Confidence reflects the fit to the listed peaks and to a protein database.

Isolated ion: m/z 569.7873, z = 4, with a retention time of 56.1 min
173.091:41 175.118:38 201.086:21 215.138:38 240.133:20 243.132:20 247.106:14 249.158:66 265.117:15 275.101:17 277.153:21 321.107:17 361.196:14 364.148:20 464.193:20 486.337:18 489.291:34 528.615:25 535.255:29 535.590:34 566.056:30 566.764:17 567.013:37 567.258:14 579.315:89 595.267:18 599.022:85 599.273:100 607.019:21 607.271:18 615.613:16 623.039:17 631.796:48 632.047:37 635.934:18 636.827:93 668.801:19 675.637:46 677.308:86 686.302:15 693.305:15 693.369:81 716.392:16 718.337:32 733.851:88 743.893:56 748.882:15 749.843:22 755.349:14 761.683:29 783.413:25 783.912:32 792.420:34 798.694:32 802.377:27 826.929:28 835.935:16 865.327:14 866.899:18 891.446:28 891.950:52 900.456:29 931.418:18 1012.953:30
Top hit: AEYLESPTIDEREQEVLVR (0.99)
Modifications: none
Calculated mass: 2275.1332 Da
Mass error: -5.8 ppm
Share of listed intensity explained: 35%
Bonds covered: 11 of 18
Observed mass: 2275.120 Da
Order taken from the database: A1-E2, E11-E15, V16-V18
Peaks accounted for: y_1 +R (175.118), y_4 +VLV (486.337), y_9^2+ (579.315), y_10^2+ +D (636.827), y_11^2+ +I (693.369), y_12^2+ +T (743.893), y_13^2+ +P (792.420), y_13^3+ (528.615), y_14^2+ +S (835.935), y_15^2+ +E (900.456), b_2 +AE (201.086), b_3 +Y (364.148), b_6 +LES (693.305), y_13-H2O^2+ (783.413), y_13-NH3^2+ (783.912), y_14-H2O^2+ (826.929), y_15-H2O^2+ (891.446), y_15-NH3^2+ (891.950), a_2 (173.091)

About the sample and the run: Protease used: trypsin. Run on Orbitrap Fusion Lumos, fragmented with HCD.